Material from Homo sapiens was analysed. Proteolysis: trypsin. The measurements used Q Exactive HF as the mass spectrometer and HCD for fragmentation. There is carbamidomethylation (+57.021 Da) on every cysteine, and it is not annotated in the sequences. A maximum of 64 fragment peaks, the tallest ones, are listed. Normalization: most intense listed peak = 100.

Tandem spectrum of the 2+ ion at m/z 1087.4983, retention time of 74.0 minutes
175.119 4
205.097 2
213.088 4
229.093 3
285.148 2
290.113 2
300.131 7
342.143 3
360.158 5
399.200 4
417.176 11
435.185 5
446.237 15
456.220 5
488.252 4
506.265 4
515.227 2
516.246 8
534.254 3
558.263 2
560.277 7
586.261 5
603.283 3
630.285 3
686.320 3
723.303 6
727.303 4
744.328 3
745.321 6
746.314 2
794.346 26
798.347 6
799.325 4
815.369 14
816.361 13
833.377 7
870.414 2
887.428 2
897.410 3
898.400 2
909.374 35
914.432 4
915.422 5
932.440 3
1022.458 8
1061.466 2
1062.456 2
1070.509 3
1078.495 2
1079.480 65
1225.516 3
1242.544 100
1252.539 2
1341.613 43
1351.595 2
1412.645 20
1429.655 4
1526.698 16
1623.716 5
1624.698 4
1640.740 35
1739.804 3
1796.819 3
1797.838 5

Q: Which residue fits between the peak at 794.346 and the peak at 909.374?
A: Between the peaks lies a gap of 115.028, matching aspartate (D), for which the residue mass is 115.027.

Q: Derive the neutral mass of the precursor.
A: The calculation (m/z − 1.00728) × 2 returns 2172.982 Da.

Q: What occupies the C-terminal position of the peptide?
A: Arginine, symbol R.

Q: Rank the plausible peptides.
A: ETFGVNNAVYGIDAM[+31.9898]NPSSR (strong)

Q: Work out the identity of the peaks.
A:
175.119 → y1
446.237 → y4
560.277 → y5
723.303 → y6
794.346 → y7
909.374 → y8
1022.458 → y9
1079.480 → y10
1242.544 → y11
1341.613 → y12
1412.645 → y13
1526.698 → y14
1640.740 → y15
1739.804 → y16
870.414 → y16²⁺
1796.819 → y17
435.185 → b4
534.254 → b5
833.377 → b8
932.440 → b9
1061.466 → y10-H2O
1062.456 → y10-NH3
1225.516 → y11-NH3
1623.716 → y15-NH3
213.088 → b2-H2O
360.158 → b3-H2O
417.176 → b4-H2O
516.246 → b5-H2O
630.285 → b6-H2O
744.328 → b7-H2O
745.321 → b7-NH3
815.369 → b8-H2O
816.361 → b8-NH3
914.432 → b9-H2O
915.422 → b9-NH3
1078.495 → prec-H2O²⁺
205.097 → FG internal
229.093 → NN internal
300.131 → NNA internal
399.200 → VNNA internal